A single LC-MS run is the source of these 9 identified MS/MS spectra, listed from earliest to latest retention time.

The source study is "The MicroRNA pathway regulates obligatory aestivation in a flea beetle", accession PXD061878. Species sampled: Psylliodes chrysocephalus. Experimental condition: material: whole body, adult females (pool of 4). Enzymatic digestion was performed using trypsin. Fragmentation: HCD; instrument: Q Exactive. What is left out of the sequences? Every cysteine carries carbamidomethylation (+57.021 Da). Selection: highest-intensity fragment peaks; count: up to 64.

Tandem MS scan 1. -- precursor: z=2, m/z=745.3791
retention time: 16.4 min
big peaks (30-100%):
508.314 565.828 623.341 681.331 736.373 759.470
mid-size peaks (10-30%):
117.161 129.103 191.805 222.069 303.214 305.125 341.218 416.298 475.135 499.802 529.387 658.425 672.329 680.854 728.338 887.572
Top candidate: (ac)-SDDDQKTEIIRK [0.99]
Modifications: acetylation on the N-terminus
Chemical formula: C61H104N18O25
Calculated monoisotopic mass: 1488.7420 Da
Matched intensity: 74%
Bonds covered: 11 of 11
Source protein: EF-hand domain-containing protein (PSYICH_LOCUS7317, A0A9P0CXV4)
Species: Psylliodes chrysocephalus
Fragment ions: 129.103 -> y_1-18, 303.214 -> y_2, 416.298 -> y_3, 475.135 -> b_4, 499.802 -> y_8-17(2+), 508.314 -> y_8(2+), 529.387 -> y_4, 565.828 -> y_9(2+), 623.341 -> y_10(2+), 658.425 -> y_5, 672.329 -> b_11(2+), 680.854 -> y_11(2+), 736.373 -> parent-18(2+), 759.470 -> y_6, 887.572 -> y_7

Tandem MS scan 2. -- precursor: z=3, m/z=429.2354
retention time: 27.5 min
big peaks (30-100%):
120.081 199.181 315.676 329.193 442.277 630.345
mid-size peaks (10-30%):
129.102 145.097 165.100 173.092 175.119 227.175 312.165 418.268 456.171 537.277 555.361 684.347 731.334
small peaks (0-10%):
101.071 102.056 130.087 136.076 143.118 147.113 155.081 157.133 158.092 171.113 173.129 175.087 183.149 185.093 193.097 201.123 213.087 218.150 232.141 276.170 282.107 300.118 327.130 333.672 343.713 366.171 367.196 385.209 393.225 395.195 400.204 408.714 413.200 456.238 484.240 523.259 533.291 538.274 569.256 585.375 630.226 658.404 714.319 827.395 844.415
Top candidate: FKPDNELLPGR [0.99]
Modifications: none
Chemical formula: C58H92N16O17
Calculated monoisotopic mass: 1284.6826 Da
Matched intensity: 37%
Bonds covered: 6 of 10
Source protein: Uncharacterized protein (PSYICH_LOCUS14928, A0A9P0GMS7)
Species: Psylliodes chrysocephalus
Fragment ions: 102.056 -> immonium E, 120.081 -> immonium F, 158.092 -> y_1-17, 165.100 -> y_3(2+), 175.119 -> y_1, 232.141 -> y_2, 276.170 -> b_2, 312.165 -> y_3-17, 327.130 -> int. PDN, 329.193 -> y_3, 366.171 -> b_6(2+), 442.277 -> y_4, 456.171 -> int. PDNE, 555.361 -> y_5, 569.256 -> int. PDNEL, 731.334 -> b_6, 827.395 -> b_7-17, 844.415 -> b_7

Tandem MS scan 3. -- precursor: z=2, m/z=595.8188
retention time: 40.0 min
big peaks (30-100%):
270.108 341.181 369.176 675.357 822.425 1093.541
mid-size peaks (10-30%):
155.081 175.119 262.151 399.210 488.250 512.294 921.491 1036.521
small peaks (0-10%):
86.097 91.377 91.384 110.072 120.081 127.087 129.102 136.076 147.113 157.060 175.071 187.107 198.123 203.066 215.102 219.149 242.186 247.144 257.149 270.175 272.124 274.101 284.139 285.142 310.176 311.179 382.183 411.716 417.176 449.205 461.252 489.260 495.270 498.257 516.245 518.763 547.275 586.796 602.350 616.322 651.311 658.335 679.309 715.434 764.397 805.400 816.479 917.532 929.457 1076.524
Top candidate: SDATTLLNEVK [0.90]
Modifications: none
Chemical formula: C50H87N13O20
Calculated monoisotopic mass: 1189.6190 Da
Matched intensity: 6%
Bonds covered: 6 of 10
Source protein: Laminin subunit gamma-1 (PSYICH_LOCUS1094, A0A9P0G280)
Species: Psylliodes chrysocephalus
Fragment ions: 86.097 -> immonium L/I, 129.102 -> y_1-18, 147.113 -> y_1, 175.071 -> a_2, 203.066 -> b_2, 274.101 -> b_3, 602.350 -> y_5, 715.434 -> y_6, 816.479 -> y_7, 917.532 -> y_8

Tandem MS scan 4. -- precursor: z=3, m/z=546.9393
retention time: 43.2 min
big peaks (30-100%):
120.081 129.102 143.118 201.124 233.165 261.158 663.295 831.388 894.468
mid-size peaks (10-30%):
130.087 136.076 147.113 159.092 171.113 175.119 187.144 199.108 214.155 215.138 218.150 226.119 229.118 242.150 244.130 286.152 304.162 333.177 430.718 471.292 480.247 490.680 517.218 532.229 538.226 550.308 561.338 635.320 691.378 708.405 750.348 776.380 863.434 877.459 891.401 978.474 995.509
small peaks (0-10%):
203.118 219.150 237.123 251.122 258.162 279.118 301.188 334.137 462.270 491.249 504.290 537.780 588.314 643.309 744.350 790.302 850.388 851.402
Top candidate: IDKFMIDLDGTENK [0.99]
Modifications: none
Chemical formula: C71H115N17O25S
Calculated monoisotopic mass: 1637.7971 Da
Matched intensity: 36%
Bonds covered: 9 of 13
Source protein: Enolase (PSYICH_LOCUS1962, A0A9P0CL10)
Species: Psylliodes chrysocephalus
Fragment ions: 120.081 -> immonium F, 129.102 -> y_1-18, 130.087 -> y_1-17, 147.113 -> y_1, 201.124 -> a_2, 229.118 -> b_2, 237.123 -> y_4-18(2+), 244.130 -> y_2-17, 261.158 -> y_2, 480.247 -> b_8-17(2+), 491.249 -> y_4, 504.290 -> b_4, 635.320 -> b_5, 663.295 -> y_6, 776.380 -> y_7, 863.434 -> b_7, 891.401 -> y_8

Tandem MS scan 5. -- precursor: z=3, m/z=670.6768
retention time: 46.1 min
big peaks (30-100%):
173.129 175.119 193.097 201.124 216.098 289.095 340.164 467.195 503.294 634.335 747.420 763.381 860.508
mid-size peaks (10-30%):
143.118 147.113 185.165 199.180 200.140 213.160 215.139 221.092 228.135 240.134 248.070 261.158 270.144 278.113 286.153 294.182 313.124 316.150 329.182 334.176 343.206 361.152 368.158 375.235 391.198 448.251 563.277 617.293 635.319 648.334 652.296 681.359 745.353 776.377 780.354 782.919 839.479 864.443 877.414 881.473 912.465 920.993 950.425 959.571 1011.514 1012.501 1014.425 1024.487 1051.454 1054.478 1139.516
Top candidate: EKDYVQCQVLLMQTVR [0.90]
Modifications: only the fixed ones
Chemical formula: C86H144N24O27S2
Calculated monoisotopic mass: 2009.0074 Da
Matched intensity: 32%
Bonds covered: 7 of 15
Source protein: Uncharacterized protein (PSYICH_LOCUS15502, A0A9P0DDX2)
Species: Psylliodes chrysocephalus
Fragment ions: 175.119 -> y_1, 240.134 -> b_2-18, 329.182 -> int. QTV, 361.152 -> int. MQT, 375.235 -> y_3, 391.198 -> int. YVQ, 503.294 -> y_4, 617.293 -> b_5-18, 634.335 -> y_5, 745.353 -> b_6-18, 747.420 -> y_6, 860.508 -> y_7, 959.571 -> y_8, 1051.454 -> b_8

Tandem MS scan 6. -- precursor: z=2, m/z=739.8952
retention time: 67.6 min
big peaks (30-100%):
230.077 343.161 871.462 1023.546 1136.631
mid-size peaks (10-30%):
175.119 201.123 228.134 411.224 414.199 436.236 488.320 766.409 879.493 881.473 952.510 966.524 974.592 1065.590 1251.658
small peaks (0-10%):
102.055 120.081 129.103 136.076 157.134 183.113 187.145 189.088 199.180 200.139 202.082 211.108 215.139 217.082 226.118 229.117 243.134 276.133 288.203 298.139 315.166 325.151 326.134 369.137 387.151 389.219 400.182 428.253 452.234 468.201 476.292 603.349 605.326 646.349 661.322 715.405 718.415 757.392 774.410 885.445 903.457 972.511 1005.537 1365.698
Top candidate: NDIALAYLETSLR [0.99]
Modifications: none
Chemical formula: C65H107N17O22
Calculated monoisotopic mass: 1477.7777 Da
Matched intensity: 40%
Bonds covered: 9 of 12
Source protein: Peptidase S1 domain-containing protein (PSYICH_LOCUS1107, A0A9P0G5D4)
Species: Psylliodes chrysocephalus
Fragment ions: 102.055 -> immonium E, 136.076 -> immonium Y, 175.119 -> y_1, 202.082 -> a_2, 230.077 -> b_2, 288.203 -> y_2, 315.166 -> a_3, 325.151 -> b_3-18, 326.134 -> b_3-17, 343.161 -> b_3, 414.199 -> b_4, 605.326 -> y_5, 718.415 -> y_6, 881.473 -> y_7, 952.510 -> y_8, 1065.590 -> y_9, 1136.631 -> y_10
Apparently also in the isolation window: QFLSGQLEVELTPQGTLAER (3+, m/z 739.39): 276.133 -> b_2, 389.219 -> b_3, 646.349 -> y_6, 774.410 -> b_7, 871.462 -> y_8, 903.457 -> b_8, 972.511 -> y_9

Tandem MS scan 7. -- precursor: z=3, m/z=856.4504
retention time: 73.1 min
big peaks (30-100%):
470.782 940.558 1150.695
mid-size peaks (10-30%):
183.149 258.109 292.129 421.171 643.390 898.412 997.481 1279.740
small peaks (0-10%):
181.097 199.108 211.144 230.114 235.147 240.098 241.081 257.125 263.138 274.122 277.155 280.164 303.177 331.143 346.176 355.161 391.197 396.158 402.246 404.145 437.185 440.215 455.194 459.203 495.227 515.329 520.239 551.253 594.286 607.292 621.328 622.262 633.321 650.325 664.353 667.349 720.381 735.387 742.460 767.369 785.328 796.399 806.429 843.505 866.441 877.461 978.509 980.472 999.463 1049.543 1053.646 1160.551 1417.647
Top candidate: MAQQYYLVYQEPIPTVQLVQR [0.99]
Modifications: none
Chemical formula: C118H183N29O33S
Calculated monoisotopic mass: 2566.3254 Da
Matched intensity: 79%
Bonds covered: 17 of 20
Source protein: Proteasome subunit alpha type (PSYICH_LOCUS2840, A0A9P0CMX5)
Species: Psylliodes chrysocephalus
Fragment ions: 181.097 -> int. PT-18, 183.149 -> int. PI-28, 199.108 -> int. PT, 211.144 -> int. PI, 230.114 -> int. QE-28, 240.098 -> int. QE-18, 257.125 -> int. QQ, 258.109 -> int. QE, 263.138 -> int. VY, 277.155 -> int. YL, 292.129 -> int. QY, 303.177 -> y_2, 331.143 -> b_3, 355.161 -> int. QEP, 391.197 -> int. VYQ, 402.246 -> y_3, 421.171 -> int. YQE, 440.215 -> int. YYL, 455.194 -> int. QYY, 459.203 -> b_4, 470.782 -> y_8(2+), 515.329 -> y_4, 520.239 -> int. VYQE, 622.262 -> b_5, 643.390 -> y_5, 742.460 -> y_6, 785.328 -> b_6, 843.505 -> y_7, 898.412 -> b_7, 940.558 -> y_8, 997.481 -> b_8, 1053.646 -> y_9, 1150.695 -> y_10, 1160.551 -> b_9, 1279.740 -> y_11, 1417.647 -> b_11

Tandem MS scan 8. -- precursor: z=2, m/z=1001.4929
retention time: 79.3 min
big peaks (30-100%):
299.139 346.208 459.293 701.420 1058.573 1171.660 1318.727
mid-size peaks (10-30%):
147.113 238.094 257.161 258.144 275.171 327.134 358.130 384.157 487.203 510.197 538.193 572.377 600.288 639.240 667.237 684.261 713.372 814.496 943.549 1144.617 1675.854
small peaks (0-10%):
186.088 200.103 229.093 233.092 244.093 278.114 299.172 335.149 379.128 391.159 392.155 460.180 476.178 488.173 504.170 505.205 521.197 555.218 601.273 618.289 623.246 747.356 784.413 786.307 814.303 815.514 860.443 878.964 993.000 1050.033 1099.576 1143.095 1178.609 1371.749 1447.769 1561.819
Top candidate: YYGGNEFIDEIEILAQK [0.99]
Modifications: none
Chemical formula: C92H136N20O30
Calculated monoisotopic mass: 2000.9731 Da
Matched intensity: 71%
Bonds covered: 15 of 16
Source protein: Serine hydroxymethyltransferase (PSYICH_LOCUS1901, A0A9P0CFD9)
Species: Psylliodes chrysocephalus
Fragment ions: 147.113 -> y_1, 200.103 -> int. AQ, 229.093 -> int. GGN, 244.093 -> int. NE, 257.161 -> y_2-18, 258.144 -> y_2-17, 275.171 -> y_2, 278.114 -> int. YGG, 299.139 -> a_2, 327.134 -> b_2, 346.208 -> y_3, 384.157 -> b_3, 391.159 -> int. NEF, 392.155 -> int. YGGN, 459.293 -> y_4, 487.203 -> int. DEIE, 538.193 -> b_5-17, 555.218 -> b_5, 572.377 -> y_5, 667.237 -> b_6-17, 684.261 -> b_6, 701.420 -> y_6, 814.303 -> b_7-17, 814.496 -> y_7, 943.549 -> y_8, 1058.573 -> y_9, 1171.660 -> y_10, 1318.727 -> y_11, 1447.769 -> y_12, 1561.819 -> y_13, 1675.854 -> y_15

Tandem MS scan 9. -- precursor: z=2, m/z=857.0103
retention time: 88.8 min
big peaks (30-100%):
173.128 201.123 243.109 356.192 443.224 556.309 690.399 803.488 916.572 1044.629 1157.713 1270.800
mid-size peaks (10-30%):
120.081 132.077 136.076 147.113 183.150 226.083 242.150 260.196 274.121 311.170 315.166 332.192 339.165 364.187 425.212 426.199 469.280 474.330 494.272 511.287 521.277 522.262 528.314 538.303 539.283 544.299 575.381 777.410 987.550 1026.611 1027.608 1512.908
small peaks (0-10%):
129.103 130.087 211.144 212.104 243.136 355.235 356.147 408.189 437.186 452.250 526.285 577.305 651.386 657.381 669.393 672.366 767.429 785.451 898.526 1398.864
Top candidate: SINQLLQIIDTTLLK [0.99]
Modifications: none
Chemical formula: C77H137N19O24
Calculated monoisotopic mass: 1712.0084 Da
Matched intensity: 74%
Bonds covered: 12 of 14
Source protein: CNH domain-containing protein (PSYICH_LOCUS11107, A0A9P0CYL0)
Species: Psylliodes chrysocephalus
Fragment ions: 129.103 -> y_1-18, 130.087 -> y_1-17, 147.113 -> y_1, 173.128 -> a_2, 201.123 -> b_2, 242.150 -> int. QL, 243.109 -> int. NQ, 260.196 -> y_2, 315.166 -> b_3, 355.235 -> int. QLL, 356.192 -> int. INQ, 425.212 -> b_4-18, 426.199 -> b_4-17, 443.224 -> b_4, 469.280 -> int. INQL, 474.330 -> y_4, 528.314 -> a_5, 538.303 -> b_5-18, 539.283 -> b_5-17, 556.309 -> b_5, 575.381 -> y_5, 651.386 -> b_6-18, 669.393 -> b_6, 690.399 -> y_6, 803.488 -> y_7, 916.572 -> y_8, 1026.611 -> y_9-18, 1027.608 -> y_9-17, 1044.629 -> y_9, 1157.713 -> y_10, 1270.800 -> y_11, 1398.864 -> y_12, 1512.908 -> y_13